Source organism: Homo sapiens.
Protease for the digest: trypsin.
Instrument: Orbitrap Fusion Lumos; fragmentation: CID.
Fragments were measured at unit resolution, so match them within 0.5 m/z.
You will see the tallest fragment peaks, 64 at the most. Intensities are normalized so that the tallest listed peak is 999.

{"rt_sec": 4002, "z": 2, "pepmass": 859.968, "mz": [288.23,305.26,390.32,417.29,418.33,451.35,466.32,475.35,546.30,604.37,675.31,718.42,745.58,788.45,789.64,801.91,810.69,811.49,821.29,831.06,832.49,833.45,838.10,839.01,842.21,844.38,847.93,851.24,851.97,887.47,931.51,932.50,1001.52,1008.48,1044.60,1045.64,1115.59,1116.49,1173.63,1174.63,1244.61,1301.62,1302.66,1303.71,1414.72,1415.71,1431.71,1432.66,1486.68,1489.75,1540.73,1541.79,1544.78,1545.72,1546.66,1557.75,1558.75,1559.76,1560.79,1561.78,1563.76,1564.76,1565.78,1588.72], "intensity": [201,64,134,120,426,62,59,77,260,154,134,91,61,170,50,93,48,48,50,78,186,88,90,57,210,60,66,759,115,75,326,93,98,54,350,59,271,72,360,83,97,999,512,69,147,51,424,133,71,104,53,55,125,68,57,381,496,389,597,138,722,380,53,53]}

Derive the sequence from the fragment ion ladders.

Charge 2+ and m/z 859.968 put the neutral mass of the precursor at 1717.921 Da.

y fragments, read from the C-terminus, starting with one water and one proton (19.018):
y2 288.23: +269.21 = a gap that may be L/I + R (this step gives no order)
y3 417.29: +129.06 = E
y4 546.30: +129.01 = E
y5 675.31: +129.01 = E
y6 788.45: +113.14 = L/I
y7 887.47: +99.02 = V
y8 1001.52: +114.05 = N
y9 1115.59: +114.07 = N
y10 1244.61: +129.02 = E
y11 1301.62: +57.01 = G
Step from the last y ion to MH+: 417.31 = L/I with the terminal +304.21

b series, reading in from the N-terminus, initial value a proton (1.007):
b1 418.33: +417.32 = L/I with the terminal +304.21
b2 475.35: +57.02 = G
b3 604.37: +129.02 = E
b4 718.42: +114.05 = N
b5 832.49: +114.07 = N
b6 931.51: +99.02 = V
b7 1044.60: +113.09 = L/I
b8 1173.63: +129.03 = E
b10 1431.71: +258.08 = a mass that would fit E + E
b11 1544.78: +113.07 = L/I
Taking water and the last b ion from MH+ leaves 156.14 = R

Sequence matched: (+304.21)-IGENNVIEEEIR (theoretical mass 1717.917 Da). Note that the steps do not separate L from I.

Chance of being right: 99%
Matched peaks: 288.23 y2 | 390.32 a1 | 417.29 y3 | 418.33 b1 | 475.35 b2 | 546.30 y4 | 604.37 b3 | 675.31 y5 | 718.42 b4 | 788.45 y6 | 789.64 y6 iso1 | 832.49 b5 | 833.45 b5 iso1 | 851.24 p-H2O++ | 887.47 y7 | 931.51 b6 | 932.50 b6 iso1 | 1001.52 y8 | 1044.60 b7 | 1045.64 b7 iso1 | 1115.59 y9 | 1116.49 y9 iso1 | 1173.63 b8 | 1174.63 b8 iso1 | 1244.61 y10 | 1301.62 y11 | 1414.72 b10-NH3 | 1415.71 b10-NH3 iso1 | 1431.71 b10 | 1432.66 b10 iso1 | 1544.78 b11 | 1545.72 b11 iso1